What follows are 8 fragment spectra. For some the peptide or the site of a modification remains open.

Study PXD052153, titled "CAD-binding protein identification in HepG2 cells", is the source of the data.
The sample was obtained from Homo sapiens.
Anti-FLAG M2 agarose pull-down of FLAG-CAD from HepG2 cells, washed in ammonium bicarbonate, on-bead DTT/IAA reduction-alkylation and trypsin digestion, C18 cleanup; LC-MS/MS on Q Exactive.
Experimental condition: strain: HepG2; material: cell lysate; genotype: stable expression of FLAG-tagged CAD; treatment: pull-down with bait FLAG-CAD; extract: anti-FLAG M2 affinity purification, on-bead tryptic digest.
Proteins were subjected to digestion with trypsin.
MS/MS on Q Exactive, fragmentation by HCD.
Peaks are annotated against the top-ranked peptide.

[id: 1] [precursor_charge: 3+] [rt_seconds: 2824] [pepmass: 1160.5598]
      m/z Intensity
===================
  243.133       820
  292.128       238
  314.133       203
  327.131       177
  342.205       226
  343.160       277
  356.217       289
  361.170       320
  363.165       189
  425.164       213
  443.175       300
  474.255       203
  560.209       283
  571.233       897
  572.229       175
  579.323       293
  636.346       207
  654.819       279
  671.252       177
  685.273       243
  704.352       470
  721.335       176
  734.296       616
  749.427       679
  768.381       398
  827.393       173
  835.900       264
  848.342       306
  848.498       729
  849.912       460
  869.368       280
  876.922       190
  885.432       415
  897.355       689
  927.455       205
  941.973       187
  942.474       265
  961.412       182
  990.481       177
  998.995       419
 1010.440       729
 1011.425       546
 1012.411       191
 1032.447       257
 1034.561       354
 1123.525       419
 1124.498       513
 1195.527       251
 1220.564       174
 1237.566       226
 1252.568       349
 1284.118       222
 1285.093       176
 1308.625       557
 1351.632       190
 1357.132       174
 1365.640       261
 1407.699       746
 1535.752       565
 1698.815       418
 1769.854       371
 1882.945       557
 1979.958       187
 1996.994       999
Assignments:
m/z 1996.99: b18+
m/z 571.23: internal-PESEQ
m/z 243.13: internal-IE
m/z 1407.70: b13+
m/z 848.50: b8+
m/z 749.43: b7+
m/z 734.30: internal-PESEQY
m/z 1535.75: b14+
m/z 1308.63: b12+
m/z 1882.95: b17+
m/z 704.35: b13++
m/z 849.91: b15++
m/z 999.00: b18++
m/z 1698.82: b15+
m/z 885.43: b16++
m/z 768.38: b14++
m/z 1769.85: b16+
m/z 1034.56: b10+
m/z 361.17: y3+
m/z 443.18: internal-PESE
m/z 579.32: b5+
m/z 356.22: internal-IIE
m/z 654.82: b12++
m/z 343.16: y3-H2O+
m/z 942.47: b17++ 13C
m/z 1365.64: b24++
m/z 292.13: internal-QY
m/z 1284.12: b23++
m/z 636.35: b6+
m/z 314.13: internal-PES
m/z 474.26: y4+
m/z 876.92: b16-NH3++
m/z 363.17: internal-QYA
m/z 941.97: b17++
m/z 1979.96: b18-NH3+
m/z 327.13: internal-YY
m/z 990.48: b18-NH3++
m/z 1357.13: b24-NH3++
Peptide call: VTQHLGIVGEC(cam)NVQYALNPESEQYYIIEVN [0.99]
Mods: carbamidomethylation on C11

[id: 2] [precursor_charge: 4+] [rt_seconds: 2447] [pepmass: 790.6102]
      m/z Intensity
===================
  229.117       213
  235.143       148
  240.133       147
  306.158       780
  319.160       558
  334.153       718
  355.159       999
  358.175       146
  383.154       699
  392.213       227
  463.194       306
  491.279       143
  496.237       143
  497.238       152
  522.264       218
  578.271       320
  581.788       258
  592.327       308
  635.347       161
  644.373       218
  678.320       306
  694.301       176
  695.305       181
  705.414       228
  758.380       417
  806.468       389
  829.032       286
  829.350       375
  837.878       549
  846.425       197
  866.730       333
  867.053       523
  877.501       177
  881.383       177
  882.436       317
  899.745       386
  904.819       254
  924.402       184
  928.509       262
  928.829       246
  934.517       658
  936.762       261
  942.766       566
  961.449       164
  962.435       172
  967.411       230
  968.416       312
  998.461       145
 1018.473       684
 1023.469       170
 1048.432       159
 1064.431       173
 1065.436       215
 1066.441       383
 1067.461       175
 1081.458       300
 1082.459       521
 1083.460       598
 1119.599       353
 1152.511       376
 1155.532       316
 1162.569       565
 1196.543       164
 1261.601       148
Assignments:
m/z 306.16: a2+
m/z 334.15: b2+
m/z 1018.47: y9+
m/z 942.77: y25+++
m/z 837.88: y15++
m/z 899.75: y24+++
m/z 866.73: y23+++
m/z 578.27: y10++
m/z 1155.53: y10+
m/z 463.19: b3+
m/z 829.03: y22+++
m/z 644.37: y5+
m/z 846.43: y7+
m/z 961.45: y8+
Peptide call: FWEVISDEH(cam)GIDPTGTYHGDSDLQLDR [0.20] or FWEVISDE(cam)HGIDPTGTYHGDSDLQLDR [0.05] or none of these [0.75]

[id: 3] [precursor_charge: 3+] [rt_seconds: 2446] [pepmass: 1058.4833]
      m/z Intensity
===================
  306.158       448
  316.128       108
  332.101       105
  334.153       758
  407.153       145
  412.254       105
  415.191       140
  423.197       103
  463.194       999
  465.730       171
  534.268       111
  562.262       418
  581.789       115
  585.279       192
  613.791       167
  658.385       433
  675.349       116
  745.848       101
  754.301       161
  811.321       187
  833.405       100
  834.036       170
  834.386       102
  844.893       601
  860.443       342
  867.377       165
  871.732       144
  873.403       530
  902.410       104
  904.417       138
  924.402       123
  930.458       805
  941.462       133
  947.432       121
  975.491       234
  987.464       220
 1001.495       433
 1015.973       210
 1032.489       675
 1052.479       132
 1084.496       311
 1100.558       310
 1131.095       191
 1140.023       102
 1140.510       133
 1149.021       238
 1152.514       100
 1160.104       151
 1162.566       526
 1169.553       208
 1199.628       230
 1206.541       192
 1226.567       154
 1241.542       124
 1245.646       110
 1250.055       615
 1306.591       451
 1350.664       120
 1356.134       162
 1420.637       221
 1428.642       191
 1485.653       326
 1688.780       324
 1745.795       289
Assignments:
m/z 463.19: b3+
m/z 334.15: b2+
m/z 1032.49: y9+
m/z 1250.06: y22++
m/z 844.89: y15++
m/z 1306.59: y23++
m/z 306.16: a2+
m/z 658.39: y5+
m/z 562.26: b4+
m/z 860.44: y7+
m/z 1485.65: b12+
m/z 1688.78: y15+
m/z 1084.50: y19++
m/z 1149.02: y20++
m/z 1420.64: y25++
m/z 987.46: y18++
m/z 1169.55: y10+
m/z 585.28: y10++
m/z 1206.54: y21++
m/z 1356.13: y24++
m/z 904.42: y24+++
m/z 1140.51: y20-NH3++
m/z 1052.48: p-H2O+++
m/z 1241.54: y22-NH3++
m/z 947.43: y25+++
m/z 675.35: b5+
m/z 534.27: a4+
m/z 316.13: internal-WE
m/z 902.41: y16++
m/z 1140.02: y20-H2O++
m/z 745.85: y13++
m/z 1152.51: y10-NH3+
Peptide call: FWEVISDEH(cam)GIDPTGTYHGDSDLQLER [0.60] or FWEVISDEHGID(cam)PTGTYHGDSDLQLER [0.05] or FWEVISDEHGIDPTGTYH(cam)GDSDLQLER [0.05] or none of these [0.30]

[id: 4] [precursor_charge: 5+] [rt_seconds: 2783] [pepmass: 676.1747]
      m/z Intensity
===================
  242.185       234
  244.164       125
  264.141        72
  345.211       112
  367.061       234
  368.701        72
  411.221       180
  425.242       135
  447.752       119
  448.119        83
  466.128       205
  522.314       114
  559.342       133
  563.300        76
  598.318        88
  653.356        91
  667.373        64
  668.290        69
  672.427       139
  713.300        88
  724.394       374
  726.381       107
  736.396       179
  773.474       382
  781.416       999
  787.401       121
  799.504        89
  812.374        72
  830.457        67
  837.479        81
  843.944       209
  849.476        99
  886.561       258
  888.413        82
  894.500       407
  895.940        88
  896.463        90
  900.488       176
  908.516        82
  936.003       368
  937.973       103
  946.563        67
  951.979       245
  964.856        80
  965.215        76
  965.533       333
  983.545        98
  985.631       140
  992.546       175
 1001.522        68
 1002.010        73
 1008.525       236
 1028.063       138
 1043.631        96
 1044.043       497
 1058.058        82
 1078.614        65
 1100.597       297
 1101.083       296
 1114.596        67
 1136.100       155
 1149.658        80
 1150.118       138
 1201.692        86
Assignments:
m/z 781.42: y6+
m/z 894.50: y7+
m/z 724.39: y5+
m/z 965.53: y8+
m/z 411.22: y3+
m/z 1136.10: y20-NH3++
m/z 1150.12: b21++
m/z 447.75: y7++
m/z 849.48: y15++
m/z 983.55: y26+++
m/z 653.36: y4+
m/z 1058.06: b19++
m/z 1149.66: y10+
m/z 1001.52: b18++
m/z 1114.60: b20++
m/z 1078.61: y9+
Peptide call: VLSEPNPRPVFGIC(cam)LGHQLLALAIGAK(glut)TYK [0.35] or none of these [0.65]

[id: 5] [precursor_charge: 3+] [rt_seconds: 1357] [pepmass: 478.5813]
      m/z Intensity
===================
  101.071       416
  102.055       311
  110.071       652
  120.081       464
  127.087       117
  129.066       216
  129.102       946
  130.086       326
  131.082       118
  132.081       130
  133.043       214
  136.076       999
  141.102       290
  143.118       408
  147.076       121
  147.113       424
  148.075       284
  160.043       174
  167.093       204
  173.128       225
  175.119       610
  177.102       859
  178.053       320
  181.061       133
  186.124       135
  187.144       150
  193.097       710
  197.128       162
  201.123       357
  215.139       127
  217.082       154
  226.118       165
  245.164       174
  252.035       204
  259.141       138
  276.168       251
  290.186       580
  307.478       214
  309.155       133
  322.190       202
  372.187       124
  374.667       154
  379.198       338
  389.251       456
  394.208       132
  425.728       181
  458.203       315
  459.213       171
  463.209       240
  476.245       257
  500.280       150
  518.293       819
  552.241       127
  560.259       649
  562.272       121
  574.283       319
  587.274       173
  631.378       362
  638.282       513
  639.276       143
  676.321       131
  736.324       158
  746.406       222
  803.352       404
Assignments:
m/z 518.29: y4+
m/z 175.12: y1+
m/z 389.25: y3+
m/z 101.07: immonium Q
m/z 803.35: b7+
m/z 631.38: y5+
m/z 102.06: immonium E
m/z 276.17: y2+
m/z 746.41: y6+
m/z 587.27: b5+
m/z 500.28: y4-H2O+
m/z 259.14: y2-NH3+
m/z 186.12: b2+
m/z 372.19: b3+
Peptide call: KGE(cam)SQTDIEITR [0.30] or (cam)-KGESQTDIEITR [0.30] or K(cam)GESQTDIEITR [0.15] or none of these [0.25]

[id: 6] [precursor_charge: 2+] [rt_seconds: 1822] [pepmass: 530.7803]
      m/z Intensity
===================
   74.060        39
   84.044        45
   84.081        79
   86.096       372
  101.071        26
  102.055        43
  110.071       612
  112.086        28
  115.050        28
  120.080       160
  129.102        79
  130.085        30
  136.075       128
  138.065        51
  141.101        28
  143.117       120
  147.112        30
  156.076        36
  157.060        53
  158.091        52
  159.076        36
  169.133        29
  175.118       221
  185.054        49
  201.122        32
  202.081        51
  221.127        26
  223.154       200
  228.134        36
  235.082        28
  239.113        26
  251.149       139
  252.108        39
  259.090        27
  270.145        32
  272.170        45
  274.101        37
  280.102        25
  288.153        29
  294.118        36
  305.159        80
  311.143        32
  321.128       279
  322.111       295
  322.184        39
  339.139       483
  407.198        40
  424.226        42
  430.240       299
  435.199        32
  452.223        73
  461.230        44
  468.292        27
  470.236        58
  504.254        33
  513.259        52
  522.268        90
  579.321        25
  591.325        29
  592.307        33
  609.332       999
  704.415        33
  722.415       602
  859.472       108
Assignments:
m/z 609.33: y5+
m/z 110.07: immonium H
m/z 722.42: y6+
m/z 339.14: b3+
m/z 86.10: immonium L/I
m/z 430.24: y7++
m/z 322.11: b3-NH3+
m/z 321.13: b3-H2O+
m/z 175.12: y1+
m/z 223.15: internal-HI-CO
m/z 120.08: immonium F
m/z 251.15: internal-HI
m/z 859.47: y7+
m/z 522.27: p-NH3++
m/z 305.16: y2-NH3+
m/z 452.22: b4+
m/z 158.09: y1-NH3+
m/z 202.08: b2+
m/z 185.05: b2-NH3+
m/z 424.23: a4+
m/z 322.18: y2+
m/z 252.11: internal-NH
m/z 592.31: y5-NH3+
m/z 311.14: a3+
m/z 435.20: b4-NH3+
m/z 270.15: internal-ISS-H2O
m/z 201.12: internal-IS
m/z 288.15: internal-ISS
m/z 591.33: y5-H2O+
m/z 112.09: immonium R-NH3
Peptide call: SNHISSLFR [0.99]
Mods: none

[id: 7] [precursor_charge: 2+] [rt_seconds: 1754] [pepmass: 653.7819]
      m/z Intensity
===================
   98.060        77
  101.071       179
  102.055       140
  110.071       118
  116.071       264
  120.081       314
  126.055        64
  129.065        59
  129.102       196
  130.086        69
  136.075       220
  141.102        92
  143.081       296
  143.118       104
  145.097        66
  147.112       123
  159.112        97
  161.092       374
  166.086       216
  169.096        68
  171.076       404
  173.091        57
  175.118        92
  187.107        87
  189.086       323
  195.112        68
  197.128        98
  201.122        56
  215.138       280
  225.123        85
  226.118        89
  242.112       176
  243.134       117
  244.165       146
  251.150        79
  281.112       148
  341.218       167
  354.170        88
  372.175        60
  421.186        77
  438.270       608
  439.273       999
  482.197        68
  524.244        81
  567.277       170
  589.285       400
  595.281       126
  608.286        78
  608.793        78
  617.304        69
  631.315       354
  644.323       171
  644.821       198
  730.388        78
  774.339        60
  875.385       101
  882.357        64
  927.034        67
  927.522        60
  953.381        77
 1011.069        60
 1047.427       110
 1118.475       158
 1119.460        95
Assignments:
m/z 171.08: b2-H2O+
m/z 161.09: a2+
m/z 189.09: b2+
m/z 120.08: immonium F
m/z 166.09: y1+
m/z 242.11: b3-H2O+
m/z 1118.48: y11+
m/z 281.11: y2+
m/z 102.06: immonium E
m/z 110.07: immonium H
m/z 1047.43: y10+
m/z 875.39: y8+
m/z 774.34: y7+
Peptide call: STAGDTHLGGEDF [0.99]
Mods: none

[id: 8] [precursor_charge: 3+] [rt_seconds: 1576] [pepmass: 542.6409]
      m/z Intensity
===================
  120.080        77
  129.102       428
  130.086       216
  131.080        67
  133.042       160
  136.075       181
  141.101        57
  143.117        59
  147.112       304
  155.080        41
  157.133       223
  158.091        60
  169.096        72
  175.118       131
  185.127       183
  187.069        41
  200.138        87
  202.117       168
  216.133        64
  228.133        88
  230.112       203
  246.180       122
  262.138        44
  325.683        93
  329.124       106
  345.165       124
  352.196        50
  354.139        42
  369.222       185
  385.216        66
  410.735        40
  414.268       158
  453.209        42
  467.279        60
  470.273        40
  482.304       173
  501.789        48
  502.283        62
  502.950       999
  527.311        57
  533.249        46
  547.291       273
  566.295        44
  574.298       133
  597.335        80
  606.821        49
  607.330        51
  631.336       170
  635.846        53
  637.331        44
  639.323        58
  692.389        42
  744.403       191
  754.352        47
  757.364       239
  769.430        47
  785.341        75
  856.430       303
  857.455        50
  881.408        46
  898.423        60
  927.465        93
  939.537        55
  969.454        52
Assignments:
m/z 129.10: y1-H2O+
m/z 147.11: y1+
m/z 130.09: y1-NH3+
m/z 744.40: y7+
m/z 133.04: immonium C(cam)
m/z 414.27: y4+
m/z 574.30: y5+
m/z 246.18: y2+
m/z 385.22: b5++
m/z 635.85: y11++
m/z 606.82: b9++
m/z 692.39: y12++
Peptide call: K(glut)LRQELGIC(cam)PAVK [0.90]
Mods: glutarylation on K1 and carbamidomethylation on C9